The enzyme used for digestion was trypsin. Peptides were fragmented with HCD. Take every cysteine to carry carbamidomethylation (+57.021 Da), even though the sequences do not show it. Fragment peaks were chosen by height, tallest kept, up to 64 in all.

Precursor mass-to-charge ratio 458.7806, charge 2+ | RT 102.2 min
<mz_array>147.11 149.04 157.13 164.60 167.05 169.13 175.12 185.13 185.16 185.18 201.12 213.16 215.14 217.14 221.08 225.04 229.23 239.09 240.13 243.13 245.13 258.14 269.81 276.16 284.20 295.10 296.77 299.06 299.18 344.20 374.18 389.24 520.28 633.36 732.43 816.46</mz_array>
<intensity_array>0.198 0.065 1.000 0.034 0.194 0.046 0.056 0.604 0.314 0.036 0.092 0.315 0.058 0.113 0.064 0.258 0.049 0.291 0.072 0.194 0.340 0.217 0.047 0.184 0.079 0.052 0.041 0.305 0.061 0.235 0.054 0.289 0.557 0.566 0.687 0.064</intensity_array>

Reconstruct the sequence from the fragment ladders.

The precursor at m/z 458.7806, charge 2+, has a neutral mass of 915.547 Da.

y ions: C-terminus first, starting mass water plus a proton (19.018):
y1 147.11: +128.09 = K
y2 276.16: +129.05 = E
y3 389.24: +113.08 = L/I
y4 520.28: +131.04 = M
y5 633.36: +113.08 = L/I
y6 732.43: +99.07 = V
Step from the last y ion to MH+: 184.12 = tentatively A + L/I, order unknown

b series read N-terminus first; origin at a proton (1.007):
b2 185.13: +184.12 = tentatively A + L/I, order unknown
b3 284.20: +99.07 = V

So far the sequence reads [184.12]VLMLEK, with masses in place of the unread parts. Any L could be I.

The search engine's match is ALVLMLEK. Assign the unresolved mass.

The gap of 184.12 is AL, calculated 184.121.
The whole peptide comes to 915.546 Da, against 915.547 measured.

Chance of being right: 0.99
Fragment ions:
147.11,y1
157.13,a2
185.13,b2
185.16,internal LV-CO
213.16,internal LV
215.14,internal LE-CO
217.14,internal LM-CO
243.13,internal LE
245.13,internal LM
258.14,y2-H2O
276.16,y2
284.20,b3
344.20,internal VLM
374.18,internal MLE
389.24,y3
520.28,y4
633.36,y5
732.43,y6